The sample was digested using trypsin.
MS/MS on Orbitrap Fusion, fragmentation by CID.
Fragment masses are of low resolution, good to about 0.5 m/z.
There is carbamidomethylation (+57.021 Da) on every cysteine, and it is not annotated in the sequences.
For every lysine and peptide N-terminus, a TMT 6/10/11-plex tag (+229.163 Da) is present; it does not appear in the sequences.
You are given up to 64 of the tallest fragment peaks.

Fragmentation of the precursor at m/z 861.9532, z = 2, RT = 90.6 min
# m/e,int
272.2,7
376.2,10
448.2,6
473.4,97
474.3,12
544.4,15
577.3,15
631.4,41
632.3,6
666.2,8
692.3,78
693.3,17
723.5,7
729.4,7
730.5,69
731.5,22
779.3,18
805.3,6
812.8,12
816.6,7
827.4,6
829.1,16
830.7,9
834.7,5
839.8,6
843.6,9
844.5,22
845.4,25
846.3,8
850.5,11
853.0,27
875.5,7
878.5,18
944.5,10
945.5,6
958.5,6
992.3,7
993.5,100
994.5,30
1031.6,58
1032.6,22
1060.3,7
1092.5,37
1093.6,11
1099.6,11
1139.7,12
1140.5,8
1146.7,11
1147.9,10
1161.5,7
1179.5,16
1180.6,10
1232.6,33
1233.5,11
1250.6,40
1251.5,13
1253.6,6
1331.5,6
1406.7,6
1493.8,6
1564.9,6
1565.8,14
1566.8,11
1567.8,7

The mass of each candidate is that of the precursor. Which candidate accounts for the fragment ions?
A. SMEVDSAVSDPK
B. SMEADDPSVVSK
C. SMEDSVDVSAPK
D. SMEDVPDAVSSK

Best fit: C
The b and y ions that match come to 9 for A, 8 for B, 19 for C and 7 for D.

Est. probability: 99%
Marked peaks: {"b7": 993.5, "y2": 473.4, "b4": 692.3, "y5": 730.5, "y8": 1031.6, "y4": 631.4, "b10": 1250.6, "b8": 1092.5, "b10-H2O": 1232.6, "b7 13C": 994.5, "precursor-H2O 2+": 853.0, "y6": 845.4, "y5 13C": 731.5, "y8 13C": 1032.6, "b5": 779.3, "b6": 878.5, "b4 13C": 693.3, "b9": 1179.5, "y3": 544.4, "b3": 577.3, "b10 13C": 1251.5, "y2 13C": 474.3, "b8 13C": 1093.6, "b10-H2O 13C": 1233.5, "y9": 1146.7, "b9 13C": 1180.6, "y1": 376.2, "y7": 944.5, "y6 13C": 846.3, "b9-H2O": 1161.5, "b2": 448.2, "y7 13C": 945.5, "y4 13C": 632.3, "y11": 1406.7, "y6-H2O": 827.4}